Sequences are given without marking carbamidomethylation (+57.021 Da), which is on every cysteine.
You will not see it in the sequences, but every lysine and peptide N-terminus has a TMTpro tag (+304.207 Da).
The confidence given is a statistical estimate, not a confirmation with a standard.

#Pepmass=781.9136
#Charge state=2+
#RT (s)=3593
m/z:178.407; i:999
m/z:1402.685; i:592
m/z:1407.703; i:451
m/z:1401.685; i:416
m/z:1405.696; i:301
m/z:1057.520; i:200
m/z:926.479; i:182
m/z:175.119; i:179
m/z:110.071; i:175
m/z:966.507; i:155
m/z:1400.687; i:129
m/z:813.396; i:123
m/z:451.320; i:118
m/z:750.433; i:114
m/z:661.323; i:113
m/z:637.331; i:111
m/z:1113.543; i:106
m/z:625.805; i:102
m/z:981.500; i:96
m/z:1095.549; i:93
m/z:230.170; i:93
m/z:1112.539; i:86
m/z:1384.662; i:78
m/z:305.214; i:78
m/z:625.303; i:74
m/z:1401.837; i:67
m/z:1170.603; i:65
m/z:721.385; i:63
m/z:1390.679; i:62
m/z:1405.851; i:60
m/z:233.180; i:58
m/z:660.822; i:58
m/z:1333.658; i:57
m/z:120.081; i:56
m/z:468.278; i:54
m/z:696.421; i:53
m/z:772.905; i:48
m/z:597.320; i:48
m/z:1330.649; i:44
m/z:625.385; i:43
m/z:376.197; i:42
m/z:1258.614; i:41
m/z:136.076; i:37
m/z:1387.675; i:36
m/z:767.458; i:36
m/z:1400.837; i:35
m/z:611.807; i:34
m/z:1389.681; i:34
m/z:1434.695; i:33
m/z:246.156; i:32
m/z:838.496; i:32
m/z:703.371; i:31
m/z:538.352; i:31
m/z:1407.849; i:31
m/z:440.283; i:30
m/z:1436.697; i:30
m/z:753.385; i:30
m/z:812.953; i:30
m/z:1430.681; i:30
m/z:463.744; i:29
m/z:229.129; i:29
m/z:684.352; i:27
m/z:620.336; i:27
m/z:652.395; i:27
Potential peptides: {"YESELMIFAR": "99%"}
Modifications: only the fixed ones; Elemental formula: C65[13C]7H112N14[15N]2O20S; Calculated monoisotopic mass: 1561.8135 Da; Precursor mass error: -0.5 ppm; From protein: [F-actin]-monooxygenase MICAL3 (MICAL3, Q7RTP6); Position in protein: 1910-1919; Species: Homo sapiens; Observed mass: 1561.813 Da
Peak assignments:
immonium F: 120.081
immonium Y: 136.076
y1: 175.119
y2-NH3: 229.129
y2: 246.156
cleaved tag: 305.214
y3-NH3: 376.197
a1: 440.283
b1: 468.278
b2: 597.320
b3: 684.352
y6: 750.433
parent-H2O(2+): 772.905
b4: 813.396
b5: 926.479
y8: 966.507
b6: 1057.520
y9: 1095.549
b7: 1170.603

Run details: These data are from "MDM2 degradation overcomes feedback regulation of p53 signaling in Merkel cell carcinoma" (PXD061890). Species: Homo sapiens. Proteins were subjected to digestion with trypsin. MS/MS on Orbitrap Fusion Lumos, fragmentation by HCD.